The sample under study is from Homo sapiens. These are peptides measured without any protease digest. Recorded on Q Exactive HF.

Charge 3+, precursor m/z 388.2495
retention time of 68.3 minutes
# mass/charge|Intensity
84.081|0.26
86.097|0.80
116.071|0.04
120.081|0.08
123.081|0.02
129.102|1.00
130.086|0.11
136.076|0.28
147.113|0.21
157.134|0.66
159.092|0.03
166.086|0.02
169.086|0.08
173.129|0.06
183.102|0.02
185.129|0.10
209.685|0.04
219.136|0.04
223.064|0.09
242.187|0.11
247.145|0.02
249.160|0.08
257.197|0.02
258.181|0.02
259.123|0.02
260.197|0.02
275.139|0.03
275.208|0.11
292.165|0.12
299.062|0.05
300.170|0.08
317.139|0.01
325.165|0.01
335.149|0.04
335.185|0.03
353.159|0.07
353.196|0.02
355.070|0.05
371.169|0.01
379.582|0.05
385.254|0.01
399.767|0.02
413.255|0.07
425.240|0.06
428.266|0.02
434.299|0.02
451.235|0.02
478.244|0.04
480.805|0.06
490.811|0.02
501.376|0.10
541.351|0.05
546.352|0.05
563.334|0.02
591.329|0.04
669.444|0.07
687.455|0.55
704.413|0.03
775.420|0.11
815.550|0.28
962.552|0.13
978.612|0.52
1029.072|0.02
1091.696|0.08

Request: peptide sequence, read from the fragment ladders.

Converting the precursor at m/z 388.2495 (3+) to neutral mass gives 1161.727 Da.

y-ion series, C-terminus onward, starting at 19.018 (water plus a proton):
y1 147.113: +128.095 = K
y2 275.208: +128.095 = K
y4 501.376: +226.168 = maybe L/I + L/I
y5 687.455: +186.079 = W
y6 815.550: +128.095 = K
y7 978.612: +163.062 = Y
y8 1091.696: +113.084 = L/I
Last y ion to MH+: 71.04 = A

These singly charged ions give only part of the sequence: ALYKW{226.168}KK. Mass does not tell L from I, so L stands for either.

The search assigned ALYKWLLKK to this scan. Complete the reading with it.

226.168 = LL (calculated 226.168)
Total: 1161.727 Da calculated, 1161.727 Da from the precursor.

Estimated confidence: high
Annotated peaks: 84.081 Imm-K-NH3 | 86.097 Imm-L/I | 129.102 y1-H2O | 130.086 y1-NH3 | 136.076 Imm-Y | 147.113 y1 | 157.134 a2 | 159.092 Imm-W | 185.129 b2 | 242.187 int. LK | 257.197 y2-H2O | 258.181 y2-NH3 | 275.208 y2 | 292.165 int. YK | 300.170 int. WL | 399.767 y6-NH3 2+ | 413.255 int. WLL | 428.266 int. KWL | 478.244 int. YKW | 501.376 y4 | 541.351 int. KWLL | 546.352 y8 2+ | 591.329 int. LYKW | 687.455 y5 | 815.550 y6 | 978.612 y7 | 1091.696 y8